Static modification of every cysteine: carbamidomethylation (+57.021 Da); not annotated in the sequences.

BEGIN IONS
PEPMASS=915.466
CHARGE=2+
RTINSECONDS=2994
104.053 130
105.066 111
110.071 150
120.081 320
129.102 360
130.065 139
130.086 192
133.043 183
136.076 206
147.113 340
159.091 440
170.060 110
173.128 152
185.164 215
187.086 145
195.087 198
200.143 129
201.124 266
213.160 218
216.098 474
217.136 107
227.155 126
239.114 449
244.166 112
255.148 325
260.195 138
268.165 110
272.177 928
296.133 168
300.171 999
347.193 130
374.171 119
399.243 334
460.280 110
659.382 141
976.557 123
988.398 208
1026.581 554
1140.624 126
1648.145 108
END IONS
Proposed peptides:
- WLVMCNPGLAEVIAEK 0.90
Theoretical neutral mass: 1828.9216 Da
Share of listed intensity explained: 54%
Bonds covered: 7 of 15
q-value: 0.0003
Protein: Alpha-1,4 glucan phosphorylase (pygma, A0A1S3L2W8)
Protein positions: 492-507
Species: Salmo salar
Neutral mass: 1828.917 Da
Order taken from the database: W1-L2, M4-C5, P7-V12, A14-E15
Peak labels:
300.171 → b2
272.177 → a2
1026.581 → y10
159.091 → W immonium
129.102 → y1-18
147.113 → y1
399.243 → b3
213.160 → internal-LV
185.164 → internal-LV-28
130.086 → y1-17
133.043 → C(cam) immonium
347.193 → y3
104.053 → M immonium
1140.624 → y11
268.165 → internal-PGL
460.280 → y4

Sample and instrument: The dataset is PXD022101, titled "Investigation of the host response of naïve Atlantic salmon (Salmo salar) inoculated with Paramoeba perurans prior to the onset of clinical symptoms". Sample origin: Salmo salar. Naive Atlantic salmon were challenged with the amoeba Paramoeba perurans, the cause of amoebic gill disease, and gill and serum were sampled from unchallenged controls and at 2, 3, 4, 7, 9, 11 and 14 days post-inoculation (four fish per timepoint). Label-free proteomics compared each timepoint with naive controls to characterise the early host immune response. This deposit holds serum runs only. Experimental condition: material: blood serum. Digestion of the proteins employed trypsin. Which instrument and fragmentation? Q Exactive and HCD.